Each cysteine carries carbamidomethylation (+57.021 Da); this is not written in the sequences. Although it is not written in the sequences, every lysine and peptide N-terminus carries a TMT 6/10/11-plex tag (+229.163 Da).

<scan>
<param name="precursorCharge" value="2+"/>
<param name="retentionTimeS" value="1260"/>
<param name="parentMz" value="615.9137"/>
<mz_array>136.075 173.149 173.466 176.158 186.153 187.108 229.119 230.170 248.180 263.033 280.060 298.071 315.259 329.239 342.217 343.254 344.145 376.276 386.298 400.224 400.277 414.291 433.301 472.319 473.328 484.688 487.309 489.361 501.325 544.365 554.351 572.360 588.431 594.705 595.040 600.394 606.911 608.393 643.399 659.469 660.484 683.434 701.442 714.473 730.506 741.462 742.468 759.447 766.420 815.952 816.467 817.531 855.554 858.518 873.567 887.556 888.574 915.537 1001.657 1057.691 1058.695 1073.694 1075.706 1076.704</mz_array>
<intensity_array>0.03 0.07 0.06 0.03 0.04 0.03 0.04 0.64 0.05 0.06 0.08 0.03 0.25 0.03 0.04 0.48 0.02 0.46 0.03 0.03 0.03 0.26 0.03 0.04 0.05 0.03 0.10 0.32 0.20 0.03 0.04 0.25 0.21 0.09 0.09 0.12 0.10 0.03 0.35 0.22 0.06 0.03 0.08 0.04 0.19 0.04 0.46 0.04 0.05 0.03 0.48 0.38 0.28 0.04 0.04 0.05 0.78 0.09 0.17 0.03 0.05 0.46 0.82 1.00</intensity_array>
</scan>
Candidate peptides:
#1 IASAAVIK (0.99)
Mods: only the fixed ones
Elemental formula: C51[13C]8H105N11[15N]2O14
Theoretical neutral mass: 1229.8113 Da
Precursor mass error: +1.3 ppm
Matched intensity: 56%
Cleavages seen: 7 of 7
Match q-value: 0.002
Observed mass: 1229.813 Da
Annotated peaks:
230.170 whole tag
315.259 a(1)
343.254 b(1)
376.276 y(1)
386.298 a(2)
414.291 b(2)
473.328 a(3)
489.361 y(2)
501.325 b(3)
544.365 a(4)
554.351 b(4)-H2O
572.360 b(4)
588.431 y(3)
606.911 parent-H2O++
643.399 b(5)
659.469 y(4)
714.473 a(6)
730.506 y(5)
742.468 b(6)
817.531 y(6)
855.554 b(7)
888.574 y(7)

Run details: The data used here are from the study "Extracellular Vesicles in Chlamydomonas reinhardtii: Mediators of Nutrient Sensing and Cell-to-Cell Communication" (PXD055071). The sample was obtained from Chlamydomonas reinhardtii. Sample details: material: extracellular vesicles from culture medium. Cleaved with trypsin. MS instrument: Orbitrap Fusion | fragmentation: HCD.